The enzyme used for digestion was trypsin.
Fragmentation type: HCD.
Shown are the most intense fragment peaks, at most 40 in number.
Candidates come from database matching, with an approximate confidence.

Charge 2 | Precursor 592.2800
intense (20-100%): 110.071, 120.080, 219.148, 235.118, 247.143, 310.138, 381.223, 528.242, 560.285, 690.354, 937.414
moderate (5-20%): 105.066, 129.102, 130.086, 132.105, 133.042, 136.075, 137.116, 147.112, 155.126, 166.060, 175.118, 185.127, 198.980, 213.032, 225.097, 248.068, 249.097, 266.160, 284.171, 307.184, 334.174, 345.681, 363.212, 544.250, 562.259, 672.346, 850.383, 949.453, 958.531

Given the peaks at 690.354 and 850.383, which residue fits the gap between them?
The distance between the peaks is 160.029, which fits the residue mass of cysteine (C) with carbamidomethylation, 160.031.

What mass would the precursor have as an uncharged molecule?
The neutral mass is 1182.545 Da, from (m/z − 1.00728) × 2.

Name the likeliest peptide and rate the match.
FVSC[+57.0215]PPDPHK - almost certain

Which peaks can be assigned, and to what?
110.071 imm(H), 120.080 imm(F), 129.102 y1-H2O, 130.086 y1-NH3, 133.042 imm(C(cam)), 147.112 y1, 219.148 a2, 235.118 int PH, 247.143 b2, 248.068 int SC[+57.0215], 266.160 y2-H2O, 284.171 y2, 310.138 int PPD, 334.174 b3, 345.681 y6++, 363.212 y3-H2O, 381.223 y3, 544.250 int PPDPH, 672.346 y6-H2O, 690.354 y6, 850.383 y7, 937.414 y8

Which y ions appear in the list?
y1, y2, y3, y6, y7 and y8.

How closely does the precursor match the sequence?
Compared with the calculated m/z (592.2819), the error amounts to -3.2 ppm.